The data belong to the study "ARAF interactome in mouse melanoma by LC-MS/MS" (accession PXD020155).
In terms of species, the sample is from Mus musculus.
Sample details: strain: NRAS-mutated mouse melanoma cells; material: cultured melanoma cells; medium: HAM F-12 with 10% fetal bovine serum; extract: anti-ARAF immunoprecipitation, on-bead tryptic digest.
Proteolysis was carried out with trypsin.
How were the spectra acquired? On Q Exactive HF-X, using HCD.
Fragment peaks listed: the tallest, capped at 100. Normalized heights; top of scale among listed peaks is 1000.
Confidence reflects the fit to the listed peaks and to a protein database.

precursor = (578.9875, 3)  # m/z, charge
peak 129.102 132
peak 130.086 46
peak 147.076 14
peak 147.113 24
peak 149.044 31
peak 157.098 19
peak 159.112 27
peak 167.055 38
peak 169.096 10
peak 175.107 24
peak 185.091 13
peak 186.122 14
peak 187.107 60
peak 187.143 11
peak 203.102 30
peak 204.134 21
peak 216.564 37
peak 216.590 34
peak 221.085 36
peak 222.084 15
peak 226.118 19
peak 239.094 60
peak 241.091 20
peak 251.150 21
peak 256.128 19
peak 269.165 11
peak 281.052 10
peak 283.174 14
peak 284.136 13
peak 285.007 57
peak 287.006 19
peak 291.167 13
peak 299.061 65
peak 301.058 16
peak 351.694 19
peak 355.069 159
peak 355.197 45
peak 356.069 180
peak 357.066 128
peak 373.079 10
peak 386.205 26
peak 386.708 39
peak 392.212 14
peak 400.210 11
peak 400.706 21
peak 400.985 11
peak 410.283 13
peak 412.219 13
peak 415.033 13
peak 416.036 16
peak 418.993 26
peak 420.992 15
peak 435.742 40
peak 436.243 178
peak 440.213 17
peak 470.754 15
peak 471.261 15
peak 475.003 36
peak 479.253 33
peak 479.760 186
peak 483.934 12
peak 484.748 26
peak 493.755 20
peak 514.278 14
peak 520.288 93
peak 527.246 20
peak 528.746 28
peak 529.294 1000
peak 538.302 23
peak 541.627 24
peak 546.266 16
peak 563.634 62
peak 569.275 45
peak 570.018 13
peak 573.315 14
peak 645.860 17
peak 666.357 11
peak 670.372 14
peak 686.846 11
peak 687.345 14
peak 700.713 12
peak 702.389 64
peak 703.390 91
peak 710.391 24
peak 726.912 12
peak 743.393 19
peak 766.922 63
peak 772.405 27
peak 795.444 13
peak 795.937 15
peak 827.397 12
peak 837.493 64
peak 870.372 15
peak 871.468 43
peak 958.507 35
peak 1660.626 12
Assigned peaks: y1-H2O+ at 129.10; y1-NH3+ at 130.09; y1+ at 147.11; a2+ at 175.11; b2-H2O+ at 185.09; y2-H2O+ at 186.12; y2-NH3+ at 187.11; b2+ at 203.10; y2+ at 204.13; y3-H2O+ at 283.17; prec-NH3+++ at 573.32; y12++ at 645.86; y13++ at 710.39; y14++ at 766.92; y8+ at 837.49
Candidate sequences: {"TTIESHTKPSPRVPGK": 0.90}
Elemental formula: C75H127N23O24
Explained intensity: 13%
Bond coverage: 6 of 15
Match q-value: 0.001
Neutral mass: 1733.941 Da
Residues whose order the peaks leave open: S5-K8, P9-P14